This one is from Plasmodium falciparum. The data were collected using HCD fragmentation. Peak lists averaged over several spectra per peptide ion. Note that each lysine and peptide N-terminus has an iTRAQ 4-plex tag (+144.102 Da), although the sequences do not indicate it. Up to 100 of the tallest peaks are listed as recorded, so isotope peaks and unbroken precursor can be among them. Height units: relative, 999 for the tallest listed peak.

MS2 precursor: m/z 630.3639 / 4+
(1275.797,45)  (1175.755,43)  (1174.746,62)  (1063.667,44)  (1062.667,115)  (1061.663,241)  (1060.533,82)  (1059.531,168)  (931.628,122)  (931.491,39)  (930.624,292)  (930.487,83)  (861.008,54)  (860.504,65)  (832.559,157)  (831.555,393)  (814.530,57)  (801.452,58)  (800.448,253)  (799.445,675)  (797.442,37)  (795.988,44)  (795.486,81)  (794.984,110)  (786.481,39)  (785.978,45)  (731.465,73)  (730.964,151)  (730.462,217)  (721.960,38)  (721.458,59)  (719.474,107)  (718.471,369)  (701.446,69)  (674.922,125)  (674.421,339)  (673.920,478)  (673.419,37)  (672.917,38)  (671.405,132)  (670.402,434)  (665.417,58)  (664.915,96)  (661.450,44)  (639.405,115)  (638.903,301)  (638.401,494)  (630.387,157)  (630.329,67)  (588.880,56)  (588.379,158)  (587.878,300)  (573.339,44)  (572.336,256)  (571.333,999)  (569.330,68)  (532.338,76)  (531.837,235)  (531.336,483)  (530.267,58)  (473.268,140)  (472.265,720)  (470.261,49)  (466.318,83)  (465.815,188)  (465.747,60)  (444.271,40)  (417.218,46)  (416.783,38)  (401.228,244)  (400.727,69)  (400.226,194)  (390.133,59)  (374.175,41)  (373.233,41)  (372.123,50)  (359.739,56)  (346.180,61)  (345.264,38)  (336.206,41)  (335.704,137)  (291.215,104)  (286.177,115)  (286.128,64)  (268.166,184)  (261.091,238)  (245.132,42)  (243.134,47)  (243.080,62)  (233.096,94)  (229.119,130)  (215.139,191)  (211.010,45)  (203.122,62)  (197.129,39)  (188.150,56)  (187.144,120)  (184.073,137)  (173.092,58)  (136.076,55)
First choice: ANAAVVEMELATLMVIGTLRK
Confidence in the match: confident, 99%
Molecular formula: C105[13C]6H196N28[15N]2O31S2
Monoisotopic mass: 2517.4266 Da
Share of listed intensity explained: 90%
Protein: Purine nucleoside phosphorylase (PNP, Q8I3X4)
Position in protein: 176-196
Species: Plasmodium falciparum
Stretches of unproven order: A1-A3, T18-R20
Peak assignments: 173.092 internal AT, 187.144 internal TL-CO, 188.150 a1, 197.129 internal TL-H2O, 215.139 internal TL, 229.119 internal VE, 233.096 internal EM-CO, 243.080 internal EM-H2O, 243.134 internal EL, 245.132 internal LM, 261.091 internal EM, 268.166 internal LAT-H2O, 286.177 internal LAT, 291.215 y1, 346.180 internal TLM, 359.739 y5++, 372.123 internal EME-H2O, 373.233 a3, 374.175 internal MEL, 390.133 internal EME, 401.228 b3, 417.218 internal ATLM, 444.271 a4, 465.815 y7++, 466.318 y7++ M+1, 472.265 b4, 473.268 b4 M+1, 531.336 y8++, 531.837 y8++ M+1, 532.338 y8++ M+2, 571.333 b5, 572.336 b5 M+1, 573.339 b5 M+2, 587.878 y9++, 588.379 y9++ M+1, 588.880 y9++ M+2, 638.401 y10++, 638.903 y10++ M+1, 639.405 y10++ M+2, 661.450 y4, 664.915 y11-H2O++, 665.417 y11-H2O++ M+1, 670.402 b6, 671.405 b6 M+1, 673.920 y11++, 674.421 y11++ M+1, 674.922 y11++ M+2, 701.446 y5-NH3, 718.471 y5, 719.474 y5 M+1, 721.458 y12-H2O++, 721.960 y12-H2O++ M+1, 730.462 y12++, 730.964 y12++ M+1, 731.465 y12++ M+2, 785.978 y13-H2O++, 786.481 y13-H2O++ M+1, 794.984 y13++, 795.486 y13++ M+1, 795.988 y13++ M+2, 799.445 b7, 800.448 b7 M+1, 801.452 b7 M+2, 814.530 y6-NH3, 831.555 y6, 832.559 y6 M+1, 860.504 y14++, 861.008 y14++ M+1, 930.487 b8, 930.624 y7, 931.491 b8 M+1, 931.628 y7 M+1, 1059.531 b9, 1060.533 b9 M+1, 1061.663 y8, 1062.667 y8 M+1, 1063.667 y8 M+2, 1174.746 y9, 1175.755 y9 M+1, 1275.797 y10